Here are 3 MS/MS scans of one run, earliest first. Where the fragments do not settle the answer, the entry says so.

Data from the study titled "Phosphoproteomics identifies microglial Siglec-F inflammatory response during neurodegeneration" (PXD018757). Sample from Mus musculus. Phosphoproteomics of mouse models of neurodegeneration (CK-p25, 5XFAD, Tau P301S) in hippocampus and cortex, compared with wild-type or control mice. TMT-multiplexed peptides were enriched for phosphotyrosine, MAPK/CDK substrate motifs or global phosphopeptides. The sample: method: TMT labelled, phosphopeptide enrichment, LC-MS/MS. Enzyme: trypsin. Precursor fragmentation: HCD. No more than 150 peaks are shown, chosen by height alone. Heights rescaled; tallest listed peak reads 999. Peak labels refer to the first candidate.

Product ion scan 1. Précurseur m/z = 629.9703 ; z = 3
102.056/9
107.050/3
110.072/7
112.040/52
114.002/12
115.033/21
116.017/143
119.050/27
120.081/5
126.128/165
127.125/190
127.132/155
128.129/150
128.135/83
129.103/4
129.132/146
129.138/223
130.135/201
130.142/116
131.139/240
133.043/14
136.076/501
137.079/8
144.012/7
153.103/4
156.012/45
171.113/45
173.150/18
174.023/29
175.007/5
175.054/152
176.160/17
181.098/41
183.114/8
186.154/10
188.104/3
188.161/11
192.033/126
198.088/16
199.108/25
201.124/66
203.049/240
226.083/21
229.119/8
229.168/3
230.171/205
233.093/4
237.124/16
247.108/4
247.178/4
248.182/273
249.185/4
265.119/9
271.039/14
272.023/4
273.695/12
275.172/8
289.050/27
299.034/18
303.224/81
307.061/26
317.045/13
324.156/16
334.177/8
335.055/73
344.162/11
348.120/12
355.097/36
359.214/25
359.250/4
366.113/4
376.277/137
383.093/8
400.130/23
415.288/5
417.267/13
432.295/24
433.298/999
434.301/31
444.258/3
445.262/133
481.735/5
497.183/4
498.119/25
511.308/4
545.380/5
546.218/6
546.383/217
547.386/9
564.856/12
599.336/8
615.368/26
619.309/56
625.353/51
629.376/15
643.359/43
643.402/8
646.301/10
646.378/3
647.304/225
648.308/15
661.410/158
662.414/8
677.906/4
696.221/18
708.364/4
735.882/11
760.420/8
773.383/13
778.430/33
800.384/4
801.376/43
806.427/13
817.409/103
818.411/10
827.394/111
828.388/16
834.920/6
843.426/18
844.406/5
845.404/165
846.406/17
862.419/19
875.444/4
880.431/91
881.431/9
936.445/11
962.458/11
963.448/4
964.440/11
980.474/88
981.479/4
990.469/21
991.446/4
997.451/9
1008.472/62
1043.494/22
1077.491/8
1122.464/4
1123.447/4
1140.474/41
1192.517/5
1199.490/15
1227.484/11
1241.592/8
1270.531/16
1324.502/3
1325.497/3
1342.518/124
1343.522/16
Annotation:
- reporter ion, 126.128
- reporter ion, 127.125
- reporter ion, 127.132
- reporter ion, 128.129
- reporter ion, 128.135
- reporter ion, 129.132
- reporter ion, 129.138
- reporter ion, 130.135
- reporter ion, 130.142
- reporter ion, 131.139
- Y immonium, 136.076
- Y immonium isotope, 137.079
- intact tag, 230.171
- y_3 2+, 273.695
- y_1-NH3, 359.250
- y_1, 376.277
- y_2-H2O, 415.288
- y_2, 433.298
- y_2 isotope, 434.301
- internal RSSL, 444.258
- y_3, 546.383
- y_3 isotope, 547.386
- y_4-H2O, 643.402
- y_4, 661.410
- y_4 isotope, 662.414
- b_7-H2O, 1122.464
- b_7-NH3, 1123.447
- b_7, 1140.474
- b_9-NH3, 1325.497
Peptide candidates: {"[TMT6plex]-GRSSLY[Phospho]S[Phospho]SDIGK[TMT6plex]": "very low", "[TMT6plex]-GRSS[Phospho]LY[Phospho]SSDIGK[TMT6plex]": "very low", "[TMT6plex]-GRSSLY[Phospho]SS[Phospho]DIGK[TMT6plex]": "very low", "[TMT6plex]-GRS[Phospho]SLY[Phospho]SSDIGK[TMT6plex]": "very low"}
Positional isomers that this scan does not fully resolve.

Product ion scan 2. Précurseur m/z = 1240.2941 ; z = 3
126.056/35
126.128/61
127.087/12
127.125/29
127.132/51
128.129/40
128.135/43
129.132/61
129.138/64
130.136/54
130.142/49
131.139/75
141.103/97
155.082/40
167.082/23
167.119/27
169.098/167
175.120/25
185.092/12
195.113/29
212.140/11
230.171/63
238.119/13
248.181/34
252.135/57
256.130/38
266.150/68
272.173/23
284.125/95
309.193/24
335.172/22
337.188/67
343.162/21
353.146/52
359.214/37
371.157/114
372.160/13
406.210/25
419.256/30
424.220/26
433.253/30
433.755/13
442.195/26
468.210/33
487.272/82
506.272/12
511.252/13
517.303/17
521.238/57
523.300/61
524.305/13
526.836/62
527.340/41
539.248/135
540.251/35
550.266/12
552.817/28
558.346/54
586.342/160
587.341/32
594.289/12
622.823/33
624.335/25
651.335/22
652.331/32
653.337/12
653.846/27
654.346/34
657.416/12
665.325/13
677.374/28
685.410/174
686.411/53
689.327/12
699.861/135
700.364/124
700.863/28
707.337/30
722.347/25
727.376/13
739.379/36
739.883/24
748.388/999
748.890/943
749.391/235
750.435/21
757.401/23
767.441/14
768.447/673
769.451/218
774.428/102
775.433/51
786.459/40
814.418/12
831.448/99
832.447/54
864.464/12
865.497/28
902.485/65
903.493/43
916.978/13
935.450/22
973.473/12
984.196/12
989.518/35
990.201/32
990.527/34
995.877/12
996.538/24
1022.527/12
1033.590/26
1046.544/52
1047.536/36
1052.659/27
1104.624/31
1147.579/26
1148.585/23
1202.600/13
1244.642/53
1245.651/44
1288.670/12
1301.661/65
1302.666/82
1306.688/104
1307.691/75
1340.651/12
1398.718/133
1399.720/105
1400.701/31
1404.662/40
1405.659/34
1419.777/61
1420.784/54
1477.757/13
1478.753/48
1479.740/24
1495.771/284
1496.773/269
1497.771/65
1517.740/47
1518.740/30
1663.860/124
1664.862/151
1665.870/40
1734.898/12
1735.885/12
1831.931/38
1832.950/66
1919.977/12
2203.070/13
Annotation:
- reporter ion, 126.128
- internal PG-CO, 127.087
- reporter ion, 127.125
- reporter ion, 127.132
- reporter ion, 128.129
- reporter ion, 128.135
- reporter ion, 129.132
- reporter ion, 129.138
- reporter ion, 130.136
- reporter ion, 130.142
- reporter ion, 131.139
- internal PA-CO, 141.103
- internal PG, 155.082
- internal SP-H2O, 167.082
- internal PP-CO, 167.119
- internal PA, 169.098
- y_1, 175.120
- internal SP, 185.092
- internal PP, 195.113
- intact tag, 230.171
- internal SPA-H2O, 238.119
- internal PPG, 252.135
- internal SPA, 256.130
- internal PPA, 266.150
- y_2, 272.173
- internal PAD, 284.125
- internal PPAA, 337.188
- internal PTGS, 343.162
- b_1, 359.214
- internal PADS, 371.157
- internal PADS isotope, 372.160
- internal PGPPG, 406.210
- internal PPAAS, 424.220
- internal PAASD, 442.195
- internal PADSP, 468.210
- b_2, 487.272
- y_5-NH3, 506.272
- y_5, 523.300
- y_5 isotope, 524.305
- internal PPAASD, 539.248
- internal PPAASD isotope, 540.251
- a_3, 558.346
- b_3, 586.342
- b_3 isotope, 587.341
- y_14 2+, 622.823
- y_15 2+, 651.335
- a_4, 657.416
- y_7, 677.374
- b_4, 685.410
- b_4 isotope, 686.411
- y_16 2+, 699.861
- y_16 2+ isotope, 700.364
- y_16 2+ 2nd isotope, 700.863
- y_17-H2O 2+, 739.379
- y_17-H2O 2+ isotope, 739.883
- y_17 2+, 748.388
- y_17 2+ isotope, 748.890
- y_17 2+ 2nd isotope, 749.391
- y_8-NH3, 757.401
- b_5-H3PO4, 768.447
- b_5-H3PO4 isotope, 769.451
- y_8, 774.428
- y_8 isotope, 775.433
- y_9-NH3, 814.418
- y_9, 831.448
- y_9 isotope, 832.447
- b_6-H3PO4, 865.497
- y_10, 902.485
- y_10 isotope, 903.493
- y_11, 989.518
- y_11 isotope, 990.527
- b_8-H3PO4, 1033.590
- y_12, 1046.544
- b_9-H3PO4, 1104.624
- y_13, 1147.579
- y_13 isotope, 1148.585
- b_9, 1202.600
- y_14, 1244.642
- y_14 isotope, 1245.651
- y_15, 1301.661
- y_15 isotope, 1302.666
- b_11-H3PO4, 1306.688
- b_11-H3PO4 isotope, 1307.691
- y_16, 1398.718
- y_16 isotope, 1399.720
- b_11, 1404.662
- b_11 isotope, 1405.659
- b_12-H3PO4, 1419.777
- b_12-H3PO4 isotope, 1420.784
- y_17-H2O, 1477.757
- y_17-NH3, 1478.753
- y_17, 1495.771
- y_17 isotope, 1496.773
- y_17 2nd isotope, 1497.771
- b_12, 1517.740
- b_12 isotope, 1518.740
- y_19, 1663.860
- y_19 isotope, 1664.862
- y_19 2nd isotope, 1665.870
- y_20, 1734.898
Peptide candidates: {"[TMT6plex]-EQVVT[Phospho]PPAASDIPADSPAPAPPGPTGSAGPPGPPGPR": "high"}

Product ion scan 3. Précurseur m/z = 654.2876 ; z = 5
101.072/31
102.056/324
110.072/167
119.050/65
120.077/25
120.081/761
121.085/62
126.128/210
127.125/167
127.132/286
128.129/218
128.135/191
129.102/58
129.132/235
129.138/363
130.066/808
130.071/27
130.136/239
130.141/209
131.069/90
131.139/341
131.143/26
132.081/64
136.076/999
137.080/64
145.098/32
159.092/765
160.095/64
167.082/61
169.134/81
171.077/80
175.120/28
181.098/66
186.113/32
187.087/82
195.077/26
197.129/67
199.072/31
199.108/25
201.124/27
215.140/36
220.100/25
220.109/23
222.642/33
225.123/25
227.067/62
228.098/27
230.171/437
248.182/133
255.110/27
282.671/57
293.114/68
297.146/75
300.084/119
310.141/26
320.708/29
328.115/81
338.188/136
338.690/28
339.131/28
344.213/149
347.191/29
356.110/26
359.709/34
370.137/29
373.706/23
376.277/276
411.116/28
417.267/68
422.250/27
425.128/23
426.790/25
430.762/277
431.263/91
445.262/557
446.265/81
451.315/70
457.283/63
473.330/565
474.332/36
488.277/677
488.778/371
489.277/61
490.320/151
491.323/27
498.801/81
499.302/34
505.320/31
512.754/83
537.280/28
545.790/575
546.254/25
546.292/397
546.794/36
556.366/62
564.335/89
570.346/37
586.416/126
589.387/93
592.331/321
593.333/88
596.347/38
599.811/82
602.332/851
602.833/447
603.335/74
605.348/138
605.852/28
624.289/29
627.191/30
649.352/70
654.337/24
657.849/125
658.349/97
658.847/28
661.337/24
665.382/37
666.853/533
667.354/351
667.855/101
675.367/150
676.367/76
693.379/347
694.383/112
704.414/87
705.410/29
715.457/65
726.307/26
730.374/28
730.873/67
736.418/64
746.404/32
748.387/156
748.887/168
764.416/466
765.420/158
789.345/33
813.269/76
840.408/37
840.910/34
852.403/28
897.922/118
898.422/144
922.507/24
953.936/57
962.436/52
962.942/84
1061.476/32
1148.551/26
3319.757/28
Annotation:
- E immonium, 102.056
- F immonium, 120.081
- F immonium isotope, 121.085
- reporter ion, 126.128
- reporter ion, 127.125
- reporter ion, 127.132
- reporter ion, 128.129
- reporter ion, 128.135
- reporter ion, 129.132
- reporter ion, 129.138
- reporter ion, 130.136
- reporter ion, 130.141
- reporter ion, 131.139
- reporter ion, 131.143
- Y immonium, 136.076
- Y immonium isotope, 137.080
- W immonium, 159.092
- W immonium isotope, 160.095
- intact tag, 230.171
- internal YE, 293.114
- b_1, 344.213
- y_1, 376.277
- a_2, 417.267
- y_5-NH3 2+, 422.250
- y_5 2+, 430.762
- y_5 2+ isotope, 431.263
- b_2, 445.262
- b_2 isotope, 446.265
- y_6 2+, 488.277
- y_6 2+ isotope, 488.778
- y_6 2+ 2nd isotope, 489.277
- y_2, 490.320
- y_2 isotope, 491.323
- y_7-NH3 2+, 537.280
- y_7 2+, 545.790
- y_7 2+ isotope, 546.292
- y_7 2+ 2nd isotope, 546.794
- a_3, 564.335
- y_3, 589.387
- b_3, 592.331
- b_3 isotope, 593.333
- y_8 2+, 602.332
- y_8 2+ isotope, 602.833
- y_8 2+ 2nd isotope, 603.335
- y_9-H2O 2+, 657.849
- y_9-H2O 2+ isotope, 658.349
- y_9-H2O 2+ 2nd isotope, 658.847
- a_4, 665.382
- y_9 2+, 666.853
- y_9 2+ isotope, 667.354
- y_9 2+ 2nd isotope, 667.855
- b_4-H2O, 675.367
- b_4-H2O isotope, 676.367
- b_4, 693.379
- b_4 isotope, 694.383
- y_4, 704.414
- a_5, 736.418
- b_5-H2O, 746.404
- y_10 2+, 748.387
- y_10 2+ isotope, 748.887
- b_5, 764.416
- b_5 isotope, 765.420
- y_12-H3PO4 2+, 840.408
- y_12-H3PO4 2+ isotope, 840.910
- y_13-H3PO4 2+, 897.922
- y_13-H3PO4 2+ isotope, 898.422
- y_14-H3PO4 2+, 962.436
- y_14-H3PO4 2+ isotope, 962.942
- b_8-H3PO4, 1148.551
Peptide candidates: {"[TMT6plex]-NTFTAWS[Phospho]EEDS[Phospho]DYEIDDRDVNK[TMT6plex]": "high"}